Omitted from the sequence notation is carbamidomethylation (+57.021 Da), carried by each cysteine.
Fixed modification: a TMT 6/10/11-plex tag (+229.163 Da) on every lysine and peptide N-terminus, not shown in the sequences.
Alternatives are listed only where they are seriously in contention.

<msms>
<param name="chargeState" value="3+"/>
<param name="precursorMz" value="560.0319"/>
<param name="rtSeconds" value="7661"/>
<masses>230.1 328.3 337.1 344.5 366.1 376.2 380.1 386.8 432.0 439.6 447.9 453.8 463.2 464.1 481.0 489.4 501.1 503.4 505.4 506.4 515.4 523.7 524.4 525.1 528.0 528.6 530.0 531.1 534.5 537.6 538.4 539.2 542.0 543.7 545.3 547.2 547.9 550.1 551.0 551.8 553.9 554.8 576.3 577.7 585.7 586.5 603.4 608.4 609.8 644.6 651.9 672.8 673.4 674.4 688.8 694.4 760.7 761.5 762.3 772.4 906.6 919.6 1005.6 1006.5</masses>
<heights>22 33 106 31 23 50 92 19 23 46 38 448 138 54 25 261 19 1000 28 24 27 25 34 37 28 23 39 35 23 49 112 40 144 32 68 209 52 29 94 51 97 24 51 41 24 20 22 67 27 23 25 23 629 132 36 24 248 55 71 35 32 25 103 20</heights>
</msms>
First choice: KTAFVPLSK (confidence 99%)
PTMs: only the fixed ones
Chemical formula: C71[13C]12H139N14[15N]3O18
Calculated monoisotopic mass: 1677.0798 Da
Matched intensity: 57%
Bond coverage: 6 of 8
From protein: Napsin A aspartic peptidase (Napsa, F7FL28)
Residues: 60-68
Protein's organism: Rattus norvegicus
Cleavage: one end was not made by the enzyme
Stretches of unproven order: K1-A3
Explained peaks:
337.1  y4^2
376.2  y1
380.1  b3^2
453.8  b4^2
463.2  y2
464.1  y2 13C
503.4  b5^2
553.9  precursor-H2O^3
576.3  y3
608.4  b7^2
651.9  b8^2
673.4  y4
674.4  y4 13C
772.4  y5
906.6  b4
919.6  y6
1005.6  b5
1006.5  b5 13C

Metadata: The analysed material came from Rattus norvegicus. Sample conditions: strain: Han Wistar (RjHan:WI); time: 12 weeks on diet; diet: CDAA and CSAA animals mixed in one TMT plex. Enzyme: trypsin. Fragment spectra were generated by CID and measured on Orbitrap Fusion Lumos. Low-resolution MS/MS; allow 0.5 m/z on fragment masses.